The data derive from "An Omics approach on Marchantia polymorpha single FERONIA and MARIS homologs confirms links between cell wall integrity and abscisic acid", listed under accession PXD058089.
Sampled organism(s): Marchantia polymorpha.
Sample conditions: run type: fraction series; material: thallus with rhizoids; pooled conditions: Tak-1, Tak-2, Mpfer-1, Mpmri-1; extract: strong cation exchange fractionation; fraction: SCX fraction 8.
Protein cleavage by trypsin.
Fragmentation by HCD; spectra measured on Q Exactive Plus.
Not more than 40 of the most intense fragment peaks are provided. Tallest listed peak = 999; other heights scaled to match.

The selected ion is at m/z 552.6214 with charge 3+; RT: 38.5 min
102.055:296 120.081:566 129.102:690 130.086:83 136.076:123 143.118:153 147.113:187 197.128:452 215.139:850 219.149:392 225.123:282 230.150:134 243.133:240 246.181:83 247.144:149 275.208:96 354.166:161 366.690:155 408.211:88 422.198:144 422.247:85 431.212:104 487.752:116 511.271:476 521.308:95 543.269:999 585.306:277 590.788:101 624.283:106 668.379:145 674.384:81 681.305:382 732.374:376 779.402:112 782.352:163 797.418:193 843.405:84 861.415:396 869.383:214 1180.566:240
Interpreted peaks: 147.113 -> y1, 408.211 -> y4, 624.283 -> y6, 681.305 -> y7, 782.352 -> y8, 869.383 -> y9, 1180.566 -> y12, 590.788 -> y12++, 247.144 -> b2, 674.384 -> b6, 129.102 -> y1-H2O, 130.086 -> y1-NH3, 219.149 -> a2, 102.055 -> imm(E), 120.081 -> imm(F)
Proposed peptide: VFTKPTISTGSESSSK - near certain, 99%
Modified residues: none | Elemental formula: C71H118N18O27 | Monoisotopic mass: 1654.8414 Da | Error: +0.6 ppm | Share of listed intensity explained: 37% | Cleavages seen: 9 of 15 | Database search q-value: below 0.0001 | Source protein: C2H2-type domain-containing protein (AXG93_2294s1380, A0A176WEI8) | Position in protein: 306-321 | Stretches of unproven order: V1-F2, T3-K4, P5-T6, S11-E12